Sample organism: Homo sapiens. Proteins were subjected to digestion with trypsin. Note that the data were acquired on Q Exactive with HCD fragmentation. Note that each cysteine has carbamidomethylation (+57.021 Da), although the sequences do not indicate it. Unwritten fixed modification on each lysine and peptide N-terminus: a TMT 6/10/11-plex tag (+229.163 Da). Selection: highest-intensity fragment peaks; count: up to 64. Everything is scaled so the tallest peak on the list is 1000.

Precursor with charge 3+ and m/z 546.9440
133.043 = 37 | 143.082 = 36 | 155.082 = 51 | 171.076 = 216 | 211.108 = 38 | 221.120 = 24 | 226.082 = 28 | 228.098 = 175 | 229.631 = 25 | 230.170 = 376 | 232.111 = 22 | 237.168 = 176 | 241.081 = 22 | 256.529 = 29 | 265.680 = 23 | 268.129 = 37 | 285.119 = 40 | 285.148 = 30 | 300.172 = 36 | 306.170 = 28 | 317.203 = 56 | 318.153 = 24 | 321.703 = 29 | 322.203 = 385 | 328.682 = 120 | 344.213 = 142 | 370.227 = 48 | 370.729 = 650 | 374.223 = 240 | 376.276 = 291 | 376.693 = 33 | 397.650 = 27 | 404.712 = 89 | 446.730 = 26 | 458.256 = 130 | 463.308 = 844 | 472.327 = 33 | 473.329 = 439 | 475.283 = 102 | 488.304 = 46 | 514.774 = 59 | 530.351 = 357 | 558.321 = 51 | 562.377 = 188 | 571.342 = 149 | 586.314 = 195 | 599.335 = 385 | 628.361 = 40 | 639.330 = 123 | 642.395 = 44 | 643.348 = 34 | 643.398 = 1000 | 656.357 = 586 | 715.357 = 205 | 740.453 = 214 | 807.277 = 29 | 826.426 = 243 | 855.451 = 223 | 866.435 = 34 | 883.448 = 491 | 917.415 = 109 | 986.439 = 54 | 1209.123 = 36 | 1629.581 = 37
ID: NNQESDCVSK
Certainty: 99%
Formula: C60[13C]8H113N17[15N]2O25S; Error: +1.0 ppm; Bond coverage: 8 of 9; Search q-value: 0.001; Protein match: Glycerol-3-phosphate phosphatase (PGP, A6NDG6); Location: 291-300; Organism: Homo sapiens; Stretches of unproven order: S5-D6
Interpreted peaks: 376.28 is y1+ | 463.31 is y2+ | 562.38 is y3+ | 344.21 is b1+ | 458.26 is b2+ | 586.31 is b3+ | 715.36 is b4+ | 917.42 is b6+ | 558.32 is a3+ | 133.04 is imm. C(cam) | 230.17 is intact tag